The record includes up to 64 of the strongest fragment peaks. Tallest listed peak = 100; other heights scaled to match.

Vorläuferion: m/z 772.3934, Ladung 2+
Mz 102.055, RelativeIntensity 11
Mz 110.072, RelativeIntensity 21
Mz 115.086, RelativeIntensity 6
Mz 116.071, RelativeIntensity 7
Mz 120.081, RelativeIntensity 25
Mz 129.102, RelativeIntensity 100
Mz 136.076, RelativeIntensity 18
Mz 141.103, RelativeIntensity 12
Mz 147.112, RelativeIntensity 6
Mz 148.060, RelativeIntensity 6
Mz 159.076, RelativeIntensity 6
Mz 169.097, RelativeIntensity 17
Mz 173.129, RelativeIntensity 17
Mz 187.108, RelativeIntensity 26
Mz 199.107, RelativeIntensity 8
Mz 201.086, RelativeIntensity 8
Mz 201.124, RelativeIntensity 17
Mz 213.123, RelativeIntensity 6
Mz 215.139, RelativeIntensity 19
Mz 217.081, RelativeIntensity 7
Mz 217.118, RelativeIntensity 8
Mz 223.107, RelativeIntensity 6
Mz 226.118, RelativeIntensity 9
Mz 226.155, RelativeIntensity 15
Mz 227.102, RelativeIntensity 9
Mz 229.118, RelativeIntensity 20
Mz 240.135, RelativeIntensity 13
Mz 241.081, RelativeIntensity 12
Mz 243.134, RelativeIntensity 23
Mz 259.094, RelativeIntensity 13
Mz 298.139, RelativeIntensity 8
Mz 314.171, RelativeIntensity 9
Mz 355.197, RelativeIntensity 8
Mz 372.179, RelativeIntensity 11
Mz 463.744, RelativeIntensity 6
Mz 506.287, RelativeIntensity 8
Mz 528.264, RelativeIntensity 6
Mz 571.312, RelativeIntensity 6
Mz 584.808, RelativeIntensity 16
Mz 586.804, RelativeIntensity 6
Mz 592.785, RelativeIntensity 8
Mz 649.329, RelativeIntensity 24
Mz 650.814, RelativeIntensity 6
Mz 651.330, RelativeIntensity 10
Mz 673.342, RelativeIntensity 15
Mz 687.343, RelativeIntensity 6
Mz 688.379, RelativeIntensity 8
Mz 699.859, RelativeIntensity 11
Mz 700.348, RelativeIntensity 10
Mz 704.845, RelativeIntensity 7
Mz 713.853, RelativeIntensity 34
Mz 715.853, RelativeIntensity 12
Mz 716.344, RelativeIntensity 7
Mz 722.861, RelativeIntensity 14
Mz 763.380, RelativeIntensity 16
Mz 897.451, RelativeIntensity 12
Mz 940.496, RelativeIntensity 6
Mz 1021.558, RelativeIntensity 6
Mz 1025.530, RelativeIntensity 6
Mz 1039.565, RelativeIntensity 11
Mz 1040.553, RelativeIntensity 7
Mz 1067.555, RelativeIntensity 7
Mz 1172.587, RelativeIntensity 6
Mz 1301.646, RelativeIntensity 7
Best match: IEEFKRHVEEEV, 99%
Chemical formula: C68H106N18O23
Share of listed intensity explained: 38%
Precursor neutral mass: 1542.772 Da
Assignments:
713.85	b11++
120.08	F immonium
649.33	b10++
243.13	b2
110.07	H immonium
229.12	y2-H2O
215.14	a2
584.81	b9++
763.38	p-H2O++
715.85	y11++
897.45	y7
372.18	b3
102.06	E immonium
1039.57	b8
651.33	y10++
704.85	b11-H2O++
1301.65	y10
940.50	b7
1025.53	y8
1172.59	y9
586.80	y9++
1021.56	b8-H2O

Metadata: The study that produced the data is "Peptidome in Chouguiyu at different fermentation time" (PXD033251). Source organism: Siniperca chuatsi. Peptides analyzed as is, no protease digest. The mass spectrometer used was Q Exactive HF, with HCD as the fragmentation method.